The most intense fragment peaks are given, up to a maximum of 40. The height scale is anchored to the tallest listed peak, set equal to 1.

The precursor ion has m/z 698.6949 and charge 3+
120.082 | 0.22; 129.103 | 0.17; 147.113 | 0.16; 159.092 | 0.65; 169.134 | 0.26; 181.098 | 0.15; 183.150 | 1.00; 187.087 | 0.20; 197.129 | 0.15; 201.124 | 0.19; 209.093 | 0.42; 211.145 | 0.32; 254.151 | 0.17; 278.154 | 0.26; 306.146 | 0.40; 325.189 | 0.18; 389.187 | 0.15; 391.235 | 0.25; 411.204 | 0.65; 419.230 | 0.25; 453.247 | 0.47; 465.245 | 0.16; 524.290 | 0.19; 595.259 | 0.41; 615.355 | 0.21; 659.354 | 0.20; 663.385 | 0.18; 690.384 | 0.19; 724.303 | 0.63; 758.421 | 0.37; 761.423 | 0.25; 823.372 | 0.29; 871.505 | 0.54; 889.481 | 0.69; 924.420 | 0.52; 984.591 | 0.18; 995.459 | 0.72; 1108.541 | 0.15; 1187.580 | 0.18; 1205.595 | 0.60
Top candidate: EPPLPVGAQPLATVEGMEMK
Assignment confidence: 99%
Modifications: none | Calculated mass: 2093.0537 Da | Precursor error: +4.4 ppm | Share of listed intensity explained: 71% | Cleavages seen: 11 of 19 | Species: Homo sapiens | Observed mass: 2093.063 Da | Order not shown by the fragments: E1-G7, G16-E18
Annotation:
120.082 | 0.22 "?"; 129.103 | 0.17 "y1-H2O"; 147.113 | 0.16 "y1"; 159.092 | 0.65 "?"; 169.134 | 0.26 "internal-PV-CO"; 181.098 | 0.15 "?"; 183.150 | 1.00 "internal-PL-CO"; 187.087 | 0.20 "?"; 197.129 | 0.15 "internal-PV"; 201.124 | 0.19 "internal-TV"; 209.093 | 0.42 "b2-H2O"; 211.145 | 0.32 "internal-PL"; 254.151 | 0.17 "internal-PVG"; 278.154 | 0.26 "y2"; 306.146 | 0.40 "b3-H2O"; 325.189 | 0.18 "internal-PVGA"; 389.187 | 0.15 "y3-H2O"; 391.235 | 0.25 "?"; 411.204 | 0.65 "?"; 419.230 | 0.25 "b4-H2O"; 453.247 | 0.47 "internal-PVGAQ"; 465.245 | 0.16 "?"; 524.290 | 0.19 "?"; 595.259 | 0.41 "y5"; 615.355 | 0.21 "b6-H2O"; 659.354 | 0.20 "?"; 663.385 | 0.18 "?"; 690.384 | 0.19 "b7"; 724.303 | 0.63 "y6"; 758.421 | 0.37 "?"; 761.423 | 0.25 "b8"; 823.372 | 0.29 "y7"; 871.505 | 0.54 "?"; 889.481 | 0.69 "b9"; 924.420 | 0.52 "y8"; 984.591 | 0.18 "?"; 995.459 | 0.72 "y9"; 1108.541 | 0.15 "y10"; 1187.580 | 0.18 "y11-H2O"; 1205.595 | 0.60 "y11"

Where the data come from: Sample source (organism): Homo sapiens. Enzyme: trypsin. Precursors were fragmented using HCD.